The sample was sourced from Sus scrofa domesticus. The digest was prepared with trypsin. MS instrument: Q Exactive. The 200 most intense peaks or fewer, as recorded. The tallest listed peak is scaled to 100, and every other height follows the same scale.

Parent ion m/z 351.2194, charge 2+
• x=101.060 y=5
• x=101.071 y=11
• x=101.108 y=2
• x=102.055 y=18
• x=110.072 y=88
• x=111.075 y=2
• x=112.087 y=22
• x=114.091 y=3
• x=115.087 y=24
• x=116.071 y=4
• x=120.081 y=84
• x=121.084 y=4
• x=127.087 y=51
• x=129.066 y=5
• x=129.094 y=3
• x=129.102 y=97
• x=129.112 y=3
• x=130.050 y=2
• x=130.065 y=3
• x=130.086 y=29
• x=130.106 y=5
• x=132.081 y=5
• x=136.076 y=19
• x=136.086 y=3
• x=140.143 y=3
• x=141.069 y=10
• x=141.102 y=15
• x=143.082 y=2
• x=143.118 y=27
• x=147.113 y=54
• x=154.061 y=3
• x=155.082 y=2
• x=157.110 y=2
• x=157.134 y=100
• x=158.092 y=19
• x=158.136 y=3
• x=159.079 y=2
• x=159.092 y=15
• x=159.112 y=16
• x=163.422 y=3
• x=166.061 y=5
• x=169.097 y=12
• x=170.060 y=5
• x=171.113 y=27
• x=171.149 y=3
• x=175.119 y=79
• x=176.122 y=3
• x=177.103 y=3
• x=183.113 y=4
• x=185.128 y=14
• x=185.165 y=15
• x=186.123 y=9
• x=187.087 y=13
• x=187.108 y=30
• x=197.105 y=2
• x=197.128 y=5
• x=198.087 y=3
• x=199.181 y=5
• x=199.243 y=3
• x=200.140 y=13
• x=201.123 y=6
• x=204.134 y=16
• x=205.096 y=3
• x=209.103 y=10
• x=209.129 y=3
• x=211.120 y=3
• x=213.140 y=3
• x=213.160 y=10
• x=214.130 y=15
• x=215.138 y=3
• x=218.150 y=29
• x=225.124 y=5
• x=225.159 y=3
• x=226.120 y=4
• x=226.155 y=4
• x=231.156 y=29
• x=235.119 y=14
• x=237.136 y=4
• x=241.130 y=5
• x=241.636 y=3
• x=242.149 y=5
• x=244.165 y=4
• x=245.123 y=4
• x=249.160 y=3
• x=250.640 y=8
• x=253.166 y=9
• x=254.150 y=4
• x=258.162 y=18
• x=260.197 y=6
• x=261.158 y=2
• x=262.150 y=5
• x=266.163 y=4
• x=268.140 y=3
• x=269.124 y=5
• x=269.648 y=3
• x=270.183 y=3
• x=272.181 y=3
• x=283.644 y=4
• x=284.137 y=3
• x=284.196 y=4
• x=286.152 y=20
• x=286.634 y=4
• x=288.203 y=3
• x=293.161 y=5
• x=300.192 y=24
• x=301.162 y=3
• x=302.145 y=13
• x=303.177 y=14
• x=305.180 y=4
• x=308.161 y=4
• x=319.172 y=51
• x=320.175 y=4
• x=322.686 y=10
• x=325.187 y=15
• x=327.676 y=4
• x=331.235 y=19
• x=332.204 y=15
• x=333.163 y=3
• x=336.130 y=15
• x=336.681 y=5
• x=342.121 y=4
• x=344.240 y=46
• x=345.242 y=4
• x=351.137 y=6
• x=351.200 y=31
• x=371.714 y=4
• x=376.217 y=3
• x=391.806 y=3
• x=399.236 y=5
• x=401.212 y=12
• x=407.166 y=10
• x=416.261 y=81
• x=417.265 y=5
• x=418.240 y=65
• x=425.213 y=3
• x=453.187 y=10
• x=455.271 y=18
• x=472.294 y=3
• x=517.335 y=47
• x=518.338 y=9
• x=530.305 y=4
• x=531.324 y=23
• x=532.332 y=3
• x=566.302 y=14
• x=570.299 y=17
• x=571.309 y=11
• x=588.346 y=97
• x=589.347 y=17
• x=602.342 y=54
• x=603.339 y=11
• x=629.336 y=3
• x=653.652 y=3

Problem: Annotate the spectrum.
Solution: [(112.087, "immonium R-17"), (129.112, "immonium R"), (143.118, "a2"), (157.110, "y1-18"), (158.092, "y1-17"), (171.113, "b2"), (175.119, "y1"), (176.122, "y1 M+1"), (245.123, "y2-17"), (262.150, "y2"), (266.163, "y5^2"), (270.183, "int GLV"), (284.196, "b3"), (301.162, "y3-18"), (302.145, "y3-17"), (319.172, "y3"), (320.175, "y3 M+1"), (401.212, "y4-17"), (418.240, "y4"), (531.324, "y5"), (532.332, "y5 M+1"), (588.346, "y6"), (589.347, "y6 M+1")]

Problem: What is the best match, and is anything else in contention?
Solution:
1. LGLVGSR | very high

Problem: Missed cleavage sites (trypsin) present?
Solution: No missed sites.

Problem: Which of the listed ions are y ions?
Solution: y1, y2, y3, y4, y5 and y6.

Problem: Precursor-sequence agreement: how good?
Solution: By calculation the m/z is 351.2189, which means an error of +1.5 ppm.